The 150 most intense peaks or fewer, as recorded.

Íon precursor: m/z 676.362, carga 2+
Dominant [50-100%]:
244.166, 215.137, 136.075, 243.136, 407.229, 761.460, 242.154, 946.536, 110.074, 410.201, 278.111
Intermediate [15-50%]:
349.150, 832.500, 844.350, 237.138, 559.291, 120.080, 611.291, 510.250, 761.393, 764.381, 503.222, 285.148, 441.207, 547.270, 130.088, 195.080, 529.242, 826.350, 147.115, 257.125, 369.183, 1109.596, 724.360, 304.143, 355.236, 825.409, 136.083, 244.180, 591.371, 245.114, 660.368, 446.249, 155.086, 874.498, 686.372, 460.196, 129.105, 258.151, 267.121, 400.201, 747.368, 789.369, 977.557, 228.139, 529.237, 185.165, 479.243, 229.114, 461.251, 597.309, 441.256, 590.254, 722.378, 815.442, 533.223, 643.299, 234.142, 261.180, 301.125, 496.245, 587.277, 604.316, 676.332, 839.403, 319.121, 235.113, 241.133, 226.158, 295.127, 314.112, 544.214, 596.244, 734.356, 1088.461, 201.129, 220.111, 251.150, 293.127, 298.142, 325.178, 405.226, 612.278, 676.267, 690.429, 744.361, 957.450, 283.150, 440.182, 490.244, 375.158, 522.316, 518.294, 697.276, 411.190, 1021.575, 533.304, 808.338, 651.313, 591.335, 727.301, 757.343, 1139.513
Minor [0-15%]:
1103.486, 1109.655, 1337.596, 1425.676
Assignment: LEYNAAVALYPK [very strong]
Molecular formula: C64H98N14O18
Intensity explained: 27%
Cleavages seen: 9 of 11
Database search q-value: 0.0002
Order taken from the database: L1-E2, A8-L9
Interpreted peaks: 147.115 [y1], 244.166 [y2], 407.229 [y3], 690.429 [y6], 761.460 [y7], 832.500 [y8], 946.536 [y9], 1109.596 [y10], 243.136 [b2], 761.393 [b7], 130.088 [y1-NH3], 226.158 [y2-H2O], 503.222 [b4-NH3], 744.361 [b7-NH3], 215.137 [a2], 242.154 [internal-AAV], 257.125 [internal-NAA], 355.236 [internal-AVAL], 136.075 [immonium Y]

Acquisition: The material is from Mus musculus. Experimental condition: material: testis; genotype: PRSS37-EGFP knock-in heterozygous; extract: anti-GFP immunoprecipitation. The proteins had been digested by trypsin. What were the spectra measured on? TripleTOF 5600.